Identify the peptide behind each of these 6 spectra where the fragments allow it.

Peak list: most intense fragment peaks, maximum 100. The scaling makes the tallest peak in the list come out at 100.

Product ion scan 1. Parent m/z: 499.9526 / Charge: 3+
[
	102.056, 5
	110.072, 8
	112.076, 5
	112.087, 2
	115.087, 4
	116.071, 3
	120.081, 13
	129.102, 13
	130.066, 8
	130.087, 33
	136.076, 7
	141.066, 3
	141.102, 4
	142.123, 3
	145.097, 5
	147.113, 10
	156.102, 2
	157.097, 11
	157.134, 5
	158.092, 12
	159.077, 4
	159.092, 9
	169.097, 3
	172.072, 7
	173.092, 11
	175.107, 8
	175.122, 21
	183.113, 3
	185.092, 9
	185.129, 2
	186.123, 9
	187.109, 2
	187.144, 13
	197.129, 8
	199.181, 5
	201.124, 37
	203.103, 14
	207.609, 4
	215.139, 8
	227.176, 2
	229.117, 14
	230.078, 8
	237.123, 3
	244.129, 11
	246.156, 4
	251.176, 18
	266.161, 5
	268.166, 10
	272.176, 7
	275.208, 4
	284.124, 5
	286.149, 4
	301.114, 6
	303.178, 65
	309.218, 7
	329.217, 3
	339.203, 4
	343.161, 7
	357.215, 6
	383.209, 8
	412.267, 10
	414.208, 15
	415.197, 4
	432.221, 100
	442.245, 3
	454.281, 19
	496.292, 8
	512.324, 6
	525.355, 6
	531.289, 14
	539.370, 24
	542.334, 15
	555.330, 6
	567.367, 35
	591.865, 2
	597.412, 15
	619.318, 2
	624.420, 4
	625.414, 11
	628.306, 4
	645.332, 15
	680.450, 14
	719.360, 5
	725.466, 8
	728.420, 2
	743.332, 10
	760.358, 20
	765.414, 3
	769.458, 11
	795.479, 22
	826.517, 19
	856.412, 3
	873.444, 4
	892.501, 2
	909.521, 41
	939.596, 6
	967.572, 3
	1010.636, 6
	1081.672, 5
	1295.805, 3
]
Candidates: not identified

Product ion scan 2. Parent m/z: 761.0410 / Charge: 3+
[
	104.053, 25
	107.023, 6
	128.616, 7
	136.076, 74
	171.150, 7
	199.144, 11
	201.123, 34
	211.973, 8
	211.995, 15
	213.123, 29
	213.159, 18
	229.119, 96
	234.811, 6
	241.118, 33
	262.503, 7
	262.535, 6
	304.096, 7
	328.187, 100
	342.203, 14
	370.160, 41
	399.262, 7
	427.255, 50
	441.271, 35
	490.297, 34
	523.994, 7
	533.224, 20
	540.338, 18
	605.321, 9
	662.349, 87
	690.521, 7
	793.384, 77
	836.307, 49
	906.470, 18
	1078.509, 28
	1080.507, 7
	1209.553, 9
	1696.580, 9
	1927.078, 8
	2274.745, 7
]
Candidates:
1) VTVRM[Oxidation]TGEGEAEVIFDEQVR (toss-up)
Ion assignments: 793.384 y6, 906.470 y7, 201.123 b2, 104.053 imm. M

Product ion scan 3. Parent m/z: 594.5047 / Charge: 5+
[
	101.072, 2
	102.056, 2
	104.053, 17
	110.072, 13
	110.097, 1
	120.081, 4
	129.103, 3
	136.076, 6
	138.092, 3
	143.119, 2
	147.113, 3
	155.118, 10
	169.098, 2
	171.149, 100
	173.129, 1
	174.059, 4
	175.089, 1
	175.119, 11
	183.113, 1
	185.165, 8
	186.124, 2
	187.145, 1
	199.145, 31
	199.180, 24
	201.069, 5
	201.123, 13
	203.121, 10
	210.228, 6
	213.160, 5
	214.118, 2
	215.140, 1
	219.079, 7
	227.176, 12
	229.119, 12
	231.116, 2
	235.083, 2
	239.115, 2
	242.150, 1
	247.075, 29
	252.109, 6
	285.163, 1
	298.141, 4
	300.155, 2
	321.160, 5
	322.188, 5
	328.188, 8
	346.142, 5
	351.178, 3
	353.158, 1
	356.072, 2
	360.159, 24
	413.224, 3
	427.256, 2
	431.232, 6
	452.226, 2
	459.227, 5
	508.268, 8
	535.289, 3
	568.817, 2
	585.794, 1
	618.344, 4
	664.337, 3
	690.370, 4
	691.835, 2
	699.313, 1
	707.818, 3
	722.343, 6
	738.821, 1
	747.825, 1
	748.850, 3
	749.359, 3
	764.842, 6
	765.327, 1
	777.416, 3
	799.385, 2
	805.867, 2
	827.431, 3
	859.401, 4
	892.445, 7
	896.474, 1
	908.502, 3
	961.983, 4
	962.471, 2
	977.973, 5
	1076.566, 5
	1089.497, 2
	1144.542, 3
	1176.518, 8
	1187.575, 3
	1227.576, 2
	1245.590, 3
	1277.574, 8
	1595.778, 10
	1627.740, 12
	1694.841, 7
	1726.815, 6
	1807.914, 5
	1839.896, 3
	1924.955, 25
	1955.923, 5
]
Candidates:
1) ISTSYAPAEIQGEDGTIVIDTIHRPER (toss-up)
Ion assignments: 175.119 y1, 908.502 y7, 568.817 y9(2+), 618.344 y10(2+), 1807.914 y16, 201.123 b2, 183.113 b2-H2O, 1144.542 b11-NH3, 173.129 a2, 101.072 imm. Q, 102.056 imm. E, 110.072 imm. H, 136.076 imm. Y

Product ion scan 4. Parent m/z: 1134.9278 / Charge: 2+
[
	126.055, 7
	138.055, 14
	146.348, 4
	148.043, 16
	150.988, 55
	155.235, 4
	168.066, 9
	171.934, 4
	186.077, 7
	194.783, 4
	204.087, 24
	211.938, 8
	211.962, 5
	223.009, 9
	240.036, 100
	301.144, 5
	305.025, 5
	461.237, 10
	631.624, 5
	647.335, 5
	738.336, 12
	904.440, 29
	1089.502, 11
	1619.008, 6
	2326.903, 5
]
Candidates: unknown

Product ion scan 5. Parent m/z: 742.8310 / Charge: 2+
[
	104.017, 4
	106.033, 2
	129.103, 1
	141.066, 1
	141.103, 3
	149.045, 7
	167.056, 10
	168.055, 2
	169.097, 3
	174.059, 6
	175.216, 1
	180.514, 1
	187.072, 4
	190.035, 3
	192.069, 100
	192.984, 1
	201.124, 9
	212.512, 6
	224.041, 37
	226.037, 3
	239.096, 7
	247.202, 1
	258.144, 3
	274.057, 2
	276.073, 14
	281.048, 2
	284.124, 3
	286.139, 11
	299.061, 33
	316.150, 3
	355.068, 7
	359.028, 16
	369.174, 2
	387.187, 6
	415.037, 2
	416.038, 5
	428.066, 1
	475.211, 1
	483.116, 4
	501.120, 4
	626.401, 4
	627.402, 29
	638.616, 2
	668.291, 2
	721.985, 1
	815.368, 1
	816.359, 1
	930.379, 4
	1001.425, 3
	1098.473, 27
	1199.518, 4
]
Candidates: no confident match

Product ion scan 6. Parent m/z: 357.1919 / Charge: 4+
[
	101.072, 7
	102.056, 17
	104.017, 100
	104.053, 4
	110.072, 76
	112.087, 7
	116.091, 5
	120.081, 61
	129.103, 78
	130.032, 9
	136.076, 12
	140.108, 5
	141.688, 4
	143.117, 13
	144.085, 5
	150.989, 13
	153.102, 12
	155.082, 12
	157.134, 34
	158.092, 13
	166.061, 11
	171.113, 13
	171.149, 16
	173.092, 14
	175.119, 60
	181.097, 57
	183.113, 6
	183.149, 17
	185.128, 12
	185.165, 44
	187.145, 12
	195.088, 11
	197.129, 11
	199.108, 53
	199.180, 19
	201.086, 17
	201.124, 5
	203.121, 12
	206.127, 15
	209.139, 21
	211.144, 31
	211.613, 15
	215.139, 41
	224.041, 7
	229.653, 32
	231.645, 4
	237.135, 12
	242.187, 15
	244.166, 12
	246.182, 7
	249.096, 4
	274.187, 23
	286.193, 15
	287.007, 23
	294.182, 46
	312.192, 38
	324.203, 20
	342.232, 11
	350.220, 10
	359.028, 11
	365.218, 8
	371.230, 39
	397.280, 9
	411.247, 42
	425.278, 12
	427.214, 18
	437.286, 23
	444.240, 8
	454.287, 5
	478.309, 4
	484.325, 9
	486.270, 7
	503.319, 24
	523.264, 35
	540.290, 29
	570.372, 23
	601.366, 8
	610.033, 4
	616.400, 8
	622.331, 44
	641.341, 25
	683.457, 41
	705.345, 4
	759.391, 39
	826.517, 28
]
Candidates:
1) C[+71.0371]LRLPMTEHVR (very likely)
Protein: Putative tRNA (cytidine(34)-2'-O)-methyltransferase (cspR, O31590)
Location: 125-135
Ion assignments: 175.119 y1, 274.187 y2, 411.247 y3, 206.127 y3(2+), 540.290 y4, 641.341 y5, 444.240 b3, 158.092 y1-NH3, 523.264 y4-NH3, 427.214 b3-NH3, 102.056 imm. E, 104.053 imm. M, 110.072 imm. H, 112.087 imm. R-NH3

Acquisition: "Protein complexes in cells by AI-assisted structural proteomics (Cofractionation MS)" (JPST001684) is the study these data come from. Species of origin: Bacillus subtilis subsp. subtilis str. 168. Proteolysis: trypsin. Mass spectrometer used: Q Exactive.